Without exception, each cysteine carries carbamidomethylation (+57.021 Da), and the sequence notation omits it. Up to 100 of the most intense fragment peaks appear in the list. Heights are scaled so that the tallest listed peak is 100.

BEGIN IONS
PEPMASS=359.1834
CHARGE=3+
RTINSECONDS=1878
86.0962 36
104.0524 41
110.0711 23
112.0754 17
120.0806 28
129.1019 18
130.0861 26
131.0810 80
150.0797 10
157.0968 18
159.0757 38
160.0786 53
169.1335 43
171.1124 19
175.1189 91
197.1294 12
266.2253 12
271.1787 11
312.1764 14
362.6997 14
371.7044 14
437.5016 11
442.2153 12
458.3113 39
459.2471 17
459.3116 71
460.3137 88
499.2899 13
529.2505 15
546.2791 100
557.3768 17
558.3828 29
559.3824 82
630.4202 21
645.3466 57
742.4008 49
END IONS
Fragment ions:
ion	m/z
y(1)	175.1189
y(2)	312.1764
y(3)	459.2471
y(4)	546.2791
y(5)	645.3466
y(6)	742.4008
y(6)++	371.7044
y(3)-NH3	442.2153
y(4)-NH3	529.2505
y(6)-H2O++	362.6997
imm. M	104.0524
imm. H	110.0711
imm. F	120.0806
Proposed peptide: MTTPVSFHR (confidence 99%)
Elemental formula: C47H74N14O13S
Error: +0.3 ppm
Cleavages seen: 6 of 8
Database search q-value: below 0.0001
Source protein: N-acetylgalactosaminide beta-1,3-galactosyltransferase (TGME49_239752, S8FAQ9)
Position in protein: 774-782
Species: Toxoplasma gondii
Observed mass: 1074.528 Da

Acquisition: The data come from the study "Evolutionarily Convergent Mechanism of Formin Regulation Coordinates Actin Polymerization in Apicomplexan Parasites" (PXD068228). Sample origin: Toxoplasma gondii ME49. Sample details: strain: ME49; extract: in-gel tryptic digest. For digestion, trypsin was used. Mass spectrometer: Orbitrap Eclipse.